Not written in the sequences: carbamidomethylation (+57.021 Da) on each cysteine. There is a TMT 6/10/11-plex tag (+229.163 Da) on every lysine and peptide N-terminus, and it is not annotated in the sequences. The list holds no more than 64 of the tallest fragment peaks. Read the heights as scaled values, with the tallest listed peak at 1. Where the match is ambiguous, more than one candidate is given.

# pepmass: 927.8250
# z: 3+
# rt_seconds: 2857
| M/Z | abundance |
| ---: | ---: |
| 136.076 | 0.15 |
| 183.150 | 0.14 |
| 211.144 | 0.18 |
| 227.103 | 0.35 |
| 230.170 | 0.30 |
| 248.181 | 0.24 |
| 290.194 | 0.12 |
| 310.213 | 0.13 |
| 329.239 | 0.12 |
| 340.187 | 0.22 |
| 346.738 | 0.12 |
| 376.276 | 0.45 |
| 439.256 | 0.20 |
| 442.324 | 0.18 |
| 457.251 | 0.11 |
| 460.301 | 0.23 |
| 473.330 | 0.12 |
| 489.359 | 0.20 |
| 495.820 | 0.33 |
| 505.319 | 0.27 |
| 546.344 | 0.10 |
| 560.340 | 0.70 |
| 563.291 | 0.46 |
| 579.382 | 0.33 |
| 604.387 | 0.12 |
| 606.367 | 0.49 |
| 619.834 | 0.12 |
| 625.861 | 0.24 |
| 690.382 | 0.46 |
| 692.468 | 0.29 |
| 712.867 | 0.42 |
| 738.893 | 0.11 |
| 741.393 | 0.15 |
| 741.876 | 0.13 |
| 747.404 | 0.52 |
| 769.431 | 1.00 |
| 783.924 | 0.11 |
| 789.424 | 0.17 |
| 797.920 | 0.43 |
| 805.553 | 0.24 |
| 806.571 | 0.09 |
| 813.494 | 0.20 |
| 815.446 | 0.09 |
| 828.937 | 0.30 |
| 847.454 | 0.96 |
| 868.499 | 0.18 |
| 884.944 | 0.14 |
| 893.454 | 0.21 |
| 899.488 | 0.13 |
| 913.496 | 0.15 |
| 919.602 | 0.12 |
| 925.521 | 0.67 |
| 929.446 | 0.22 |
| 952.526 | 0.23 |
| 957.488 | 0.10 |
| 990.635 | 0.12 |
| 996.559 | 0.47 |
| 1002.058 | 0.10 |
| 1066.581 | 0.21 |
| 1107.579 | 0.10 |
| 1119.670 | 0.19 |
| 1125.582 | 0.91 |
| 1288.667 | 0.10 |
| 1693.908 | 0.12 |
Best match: VIHIINAEMENYEAGVYTEK - high, 99%
Monoisotopic mass: 2780.4461 Da
Mass error: +2.6 ppm
Matched intensity: 55%
Cleavages seen: 19 of 19
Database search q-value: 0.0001
Protein's organism: Rattus norvegicus
Stretches of unproven order: none
What each peak is: y1 at 376.276 | y2 at 505.319 | y3 at 606.367 | y4 at 769.431 | y5 at 868.499 | y6 at 925.521 | y7 at 996.559 | y9 at 1288.667 | b1 at 329.239 | b2 at 442.324 | b3 at 579.382 | b3^2+ at 290.194 | b4 at 692.468 | b4^2+ at 346.738 | b5 at 805.553 | b6 at 919.602 | b6^2+ at 460.301 | b7 at 990.635 | b7^2+ at 495.820 | b8 at 1119.670 | b8^2+ at 560.340 | b9^2+ at 625.861 | b10^2+ at 690.382 | b11^2+ at 747.404 | b12^2+ at 828.937 | b13^2+ at 893.454 | b15^2+ at 957.488 | b11-17^2+ at 738.893 | b13-17^2+ at 884.944 | imm Y at 136.076 | intact tag at 230.170

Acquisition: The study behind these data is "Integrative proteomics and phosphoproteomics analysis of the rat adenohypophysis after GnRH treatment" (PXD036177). The sample comes from Rattus norvegicus. Sample details: material: adenohypophysis; multiplexed conditions: negative control and GnRH (gonadorelin) treated. Proteolysis was carried out with trypsin. Acquired on Q Exactive HF with HCD.